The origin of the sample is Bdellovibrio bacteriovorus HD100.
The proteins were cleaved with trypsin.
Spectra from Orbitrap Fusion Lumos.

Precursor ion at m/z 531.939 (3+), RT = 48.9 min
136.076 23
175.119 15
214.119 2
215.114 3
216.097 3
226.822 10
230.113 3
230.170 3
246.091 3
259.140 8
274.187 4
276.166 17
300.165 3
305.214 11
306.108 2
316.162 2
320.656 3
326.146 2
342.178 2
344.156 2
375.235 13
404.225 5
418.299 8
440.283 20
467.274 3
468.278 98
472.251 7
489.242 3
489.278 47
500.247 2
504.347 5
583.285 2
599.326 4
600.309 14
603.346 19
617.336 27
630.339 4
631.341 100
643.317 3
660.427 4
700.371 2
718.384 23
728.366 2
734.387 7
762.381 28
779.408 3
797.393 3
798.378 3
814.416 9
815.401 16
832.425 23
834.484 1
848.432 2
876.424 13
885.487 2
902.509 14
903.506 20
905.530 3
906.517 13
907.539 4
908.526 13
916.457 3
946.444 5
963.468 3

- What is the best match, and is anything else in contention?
  [TMTpro]-YYMNTQNVTR
ID confidence: secure

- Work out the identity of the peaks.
  175.119 (y1), 276.166 (y2), 375.235 (y3), 489.278 (y4), 617.336 (y5), 718.384 (y6), 832.425 (y7), 963.468 (y8), 468.278 (b1), 631.341 (b2), 762.381 (b3), 876.424 (b4), 259.140 (y2-17), 472.251 (y4-17), 599.326 (y5-18), 600.309 (y5-17), 300.165 (y5-18^2+), 700.371 (y6-18), 814.416 (y7-18), 815.401 (y7-17), 946.444 (y8-17), 440.283 (a1), 603.346 (a2), 734.387 (a3), 848.432 (a4), 214.119 (internal NV), 216.097 (internal NT), 230.113 (internal TQ), 246.091 (internal MN), 326.146 (internal NTQ-18), 342.178 (internal QNV), 344.156 (internal NTQ), 136.076 (immonium Y), 305.214 (tag ion)